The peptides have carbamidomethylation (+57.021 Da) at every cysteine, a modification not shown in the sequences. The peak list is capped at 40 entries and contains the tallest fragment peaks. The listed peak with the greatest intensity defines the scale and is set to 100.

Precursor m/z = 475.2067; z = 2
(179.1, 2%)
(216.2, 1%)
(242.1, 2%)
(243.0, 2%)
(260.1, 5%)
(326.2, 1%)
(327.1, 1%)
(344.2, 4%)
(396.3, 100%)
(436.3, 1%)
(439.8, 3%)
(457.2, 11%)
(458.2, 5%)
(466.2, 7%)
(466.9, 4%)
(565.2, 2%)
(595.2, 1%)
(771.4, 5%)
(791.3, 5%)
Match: ASPEETRC, 99%
Modified residues: only the fixed ones
Elemental formula: C36H60N12O16S
Monoisotopic mass: 948.3971 Da
Protein: Vasorin (VASN, Q6EMK4)
Species: Homo sapiens
Precursor neutral mass: 948.399 Da
Explained peaks: {"396.3": "y6^2+", "466.2": "parent-H2O^2+", "791.3": "y6", "771.4": "b7", "439.8": "y7^2+", "179.1": "y1", "436.3": "y3"}

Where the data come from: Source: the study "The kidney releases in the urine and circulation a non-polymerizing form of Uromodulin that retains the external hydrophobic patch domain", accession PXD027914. In terms of species, the sample is from Homo sapiens. Conditions of this sample: method: Orbitrap Fusion Lumos, chymotrypsin digest, CID. Protease used: chymotrypsin. Fragmentation technique: CID. The fragment scans are low resolution (about ±0.5 m/z).